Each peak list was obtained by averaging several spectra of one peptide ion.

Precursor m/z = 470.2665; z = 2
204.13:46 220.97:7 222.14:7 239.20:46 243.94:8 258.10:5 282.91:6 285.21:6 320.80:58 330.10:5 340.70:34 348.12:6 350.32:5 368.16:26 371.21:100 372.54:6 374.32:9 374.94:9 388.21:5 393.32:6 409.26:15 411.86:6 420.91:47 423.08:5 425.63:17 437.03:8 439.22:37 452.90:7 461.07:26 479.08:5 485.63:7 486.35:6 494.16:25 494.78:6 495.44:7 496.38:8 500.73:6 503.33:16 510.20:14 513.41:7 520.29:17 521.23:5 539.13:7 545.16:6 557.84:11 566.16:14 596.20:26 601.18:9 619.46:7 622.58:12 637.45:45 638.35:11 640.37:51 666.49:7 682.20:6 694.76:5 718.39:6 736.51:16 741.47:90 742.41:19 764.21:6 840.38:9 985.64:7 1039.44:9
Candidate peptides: {"VVTHEAVGK": 0.99}
Calculated monoisotopic mass: 938.5185 Da
Share of listed intensity explained: 52%
Source protein: Multifunctional Ser/Thr-tRNA deacylase ProXp-y (proXp-y, P64483)
Organism: Escherichia coli
Residues the ladder does not order: G8-K9
Identified fragments:
y2	204.13
y3-H2O	285.21
y6 2+	320.80
y7 2+	371.21
y4	374.32
a4	409.26
y8 2+	420.91
y5-NH3	486.35
y5	503.33
b6-H2O	619.46
b6	637.45
b6 M+1	638.35
y6	640.37
b7-H2O	718.39
b7	736.51
y7	741.47
y7 M+1	742.41
y8	840.38

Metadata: The biological source of the sample is Escherichia coli. Ions fragmented via HCD. Fragments were measured at unit resolution, so match them within 0.5 m/z.